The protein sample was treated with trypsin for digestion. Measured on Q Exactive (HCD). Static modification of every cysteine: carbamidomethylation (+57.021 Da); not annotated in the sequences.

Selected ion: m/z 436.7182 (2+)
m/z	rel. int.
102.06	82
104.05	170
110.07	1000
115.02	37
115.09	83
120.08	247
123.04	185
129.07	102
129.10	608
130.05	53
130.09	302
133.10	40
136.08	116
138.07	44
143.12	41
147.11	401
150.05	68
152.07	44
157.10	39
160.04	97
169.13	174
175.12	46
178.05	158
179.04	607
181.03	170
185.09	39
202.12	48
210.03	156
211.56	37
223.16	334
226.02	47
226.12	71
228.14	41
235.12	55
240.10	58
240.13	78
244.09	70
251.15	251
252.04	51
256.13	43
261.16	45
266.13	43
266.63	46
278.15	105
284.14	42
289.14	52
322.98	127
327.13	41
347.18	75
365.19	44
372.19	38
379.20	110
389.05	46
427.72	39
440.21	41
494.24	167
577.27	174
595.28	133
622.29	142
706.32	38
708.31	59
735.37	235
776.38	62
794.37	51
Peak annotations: 147.11 y1 +K | 278.15 y2 +M | 379.20 y3 +T | 622.29 y5 +NE | 735.37 y6 +L | 251.15 b2 +HL | 365.19 b3 +N | 494.24 b4 +E | 595.28 b5 +T | 129.10 y1-H2O | 130.09 y1-NH3 | 347.18 b3-H2O | 577.27 b5-H2O | 289.14 b5-H2O(2+) | 708.31 b6-H2O | 223.16 a2 | 427.72 parent-H2O(2+) | 228.14 int. LN | 244.09 int. NE | 102.06 Imm-E | 104.05 Imm-M | 110.07 Imm-H
Proposed peptides:
1) HLNETMK (prob. 0.99)
Modifications: none
Monoisotopic mass: 871.4222 Da
Share of listed intensity explained: 56%
Bonds covered: 6 of 6
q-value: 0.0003
Order taken from the database: none